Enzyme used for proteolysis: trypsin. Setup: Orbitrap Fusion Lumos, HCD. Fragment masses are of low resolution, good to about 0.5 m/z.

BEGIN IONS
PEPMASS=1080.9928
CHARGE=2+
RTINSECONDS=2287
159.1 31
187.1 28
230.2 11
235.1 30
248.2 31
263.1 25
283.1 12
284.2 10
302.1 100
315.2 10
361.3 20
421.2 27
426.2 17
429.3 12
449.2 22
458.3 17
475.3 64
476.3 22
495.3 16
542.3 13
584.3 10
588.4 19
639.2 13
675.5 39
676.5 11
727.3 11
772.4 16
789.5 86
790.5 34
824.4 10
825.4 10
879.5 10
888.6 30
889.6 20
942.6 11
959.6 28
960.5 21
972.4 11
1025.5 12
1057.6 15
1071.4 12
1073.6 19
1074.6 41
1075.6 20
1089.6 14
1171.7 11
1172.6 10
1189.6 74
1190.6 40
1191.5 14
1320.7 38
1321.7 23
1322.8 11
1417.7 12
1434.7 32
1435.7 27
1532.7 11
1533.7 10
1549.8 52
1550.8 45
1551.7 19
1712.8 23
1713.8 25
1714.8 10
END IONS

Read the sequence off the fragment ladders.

Taking the precursor at m/z 1080.9928 with its charge of 2+, we get a neutral mass of 2159.971 Da.

The y series goes from the C-terminus, and its starting value is water plus a proton (19.018):
y2 248.2: +229.2 = a gap that fits D + N, or K/Q + T (order open)
y3 361.3: +113.1 = L/I
y4 475.3: +114.0 = N
y5 588.4: +113.1 = L/I
y6 675.5: +87.1 = S
y7 789.5: +114.0 = N
y8 888.6: +99.1 = V
y9 959.6: +71.0 = A
y10 1074.6: +115.0 = D
y11 1189.6: +115.0 = D
y12 1320.7: +131.1 = M
y13 1434.7: +114.0 = N
y14 1549.8: +115.1 = D
y15 1712.8: +163.0 = Y
Beyond the last y ion, up to the whole peptide (MH+): 448.2 = an open gap

b series, read from the N-terminus, starting from a proton (1.007):
b? 187.1: +186.1 = a gap that fits W, or A + D, or E + G, or S + V (order open)
b? 302.1: +115.0 = D
b? 449.2: +147.1 = F
b? 727.3: +278.1 = a gap that fits D + Y, or F + M, or M + M(+15.99) (order open)
b? 972.4: +245.1 = a gap that fits M + N (order open)

Together the steps give [186.1]DFYDNMDDAVNSLNL[229.2], with each open stretch written as its mass. Mass does not tell L from I, so L stands for either.

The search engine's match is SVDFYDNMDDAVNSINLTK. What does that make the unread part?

The gap of 186.1 is SV, calculated 186.100.
The gap of 229.2 is TK, calculated 229.143.
Peptide mass: 2159.968 Da (calculated).

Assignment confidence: confident, 99%
Assignments: a2 = 159.1, b2 = 187.1, y2-H2O = 230.2, y2 = 248.2, b3 = 302.1, y3 = 361.3, a4 = 421.2, b4 = 449.2, y4-NH3 = 458.3, y4 = 475.3, y4 13C = 476.3, a5 = 584.3, y5 = 588.4, y6 = 675.5, y6 13C = 676.5, b6 = 727.3, y7-NH3 = 772.4, y7 = 789.5, y7 13C = 790.5, b7-NH3 = 824.4, y8 = 888.6, y8 13C = 889.6, y9-NH3 = 942.6, y9 = 959.6, y9 13C = 960.5, b8 = 972.4, y10-NH3 = 1057.6, y10 = 1074.6, y10 13C = 1075.6, y11 = 1189.6, y11 13C = 1190.6, y12 = 1320.7, y12 13C = 1321.7, y13-NH3 = 1417.7, y13 = 1434.7, y13 13C = 1435.7, y14-NH3 = 1532.7, y14-NH3 13C = 1533.7, y14 = 1549.8, y14 13C = 1550.8, y15 = 1712.8, y15 13C = 1713.8